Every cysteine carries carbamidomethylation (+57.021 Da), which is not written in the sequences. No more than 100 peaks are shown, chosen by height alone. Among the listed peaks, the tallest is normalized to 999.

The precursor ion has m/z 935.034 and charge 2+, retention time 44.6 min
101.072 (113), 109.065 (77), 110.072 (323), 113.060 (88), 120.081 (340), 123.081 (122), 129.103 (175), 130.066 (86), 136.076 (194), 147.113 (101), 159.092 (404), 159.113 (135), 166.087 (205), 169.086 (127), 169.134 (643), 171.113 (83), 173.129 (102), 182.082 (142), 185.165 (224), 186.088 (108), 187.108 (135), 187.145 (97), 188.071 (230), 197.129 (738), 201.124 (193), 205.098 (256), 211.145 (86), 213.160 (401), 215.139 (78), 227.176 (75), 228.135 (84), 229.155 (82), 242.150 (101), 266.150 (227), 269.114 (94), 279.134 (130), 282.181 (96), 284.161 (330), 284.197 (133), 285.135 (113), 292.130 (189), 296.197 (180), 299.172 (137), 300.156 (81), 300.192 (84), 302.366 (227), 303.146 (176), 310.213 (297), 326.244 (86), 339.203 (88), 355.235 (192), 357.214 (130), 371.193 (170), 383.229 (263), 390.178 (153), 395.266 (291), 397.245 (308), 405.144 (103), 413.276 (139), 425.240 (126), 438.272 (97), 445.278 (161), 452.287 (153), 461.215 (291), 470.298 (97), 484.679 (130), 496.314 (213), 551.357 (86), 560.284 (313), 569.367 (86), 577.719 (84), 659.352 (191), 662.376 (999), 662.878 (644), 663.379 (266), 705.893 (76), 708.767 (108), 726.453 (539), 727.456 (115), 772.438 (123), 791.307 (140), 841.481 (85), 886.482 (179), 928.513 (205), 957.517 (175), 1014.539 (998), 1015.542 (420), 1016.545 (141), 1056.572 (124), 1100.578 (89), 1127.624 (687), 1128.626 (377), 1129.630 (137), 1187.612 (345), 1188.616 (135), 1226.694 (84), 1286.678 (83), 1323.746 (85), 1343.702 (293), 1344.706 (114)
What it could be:
1. LVISLGVMQSDPALAQVK	0.99
Calculated mass: 1868.0441 Da
Explained intensity: 19%
Bond coverage: 12 of 17
Observed mass: 1868.053 Da
Order taken from the database: L1-V2, P12-L14, A15-V17
Marked peaks:
147.113,y1 +K
445.278,y4 +AQV
726.453,y7 +PAL
841.481,y8 +D
928.513,y9 +S
1056.572,y10 +Q
1187.612,y11 +M
1286.678,y12 +V
1343.702,y13 +G
213.160,b2 +LV
326.244,b3 +I
413.276,b4 +S
129.103,y1-H2O
229.155,y2-NH3
357.214,y3-NH3
395.266,b4-H2O
185.165,a2
101.072,immonium Q
727.456,y7 iso1
1188.616,y11 iso1
1344.706,y13 iso1

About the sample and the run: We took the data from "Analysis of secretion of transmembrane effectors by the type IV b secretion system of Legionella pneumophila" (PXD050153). The sample comes from Legionella pneumophila. Cleaved with trypsin. Spectra from Q Exactive, fragmentation method HCD.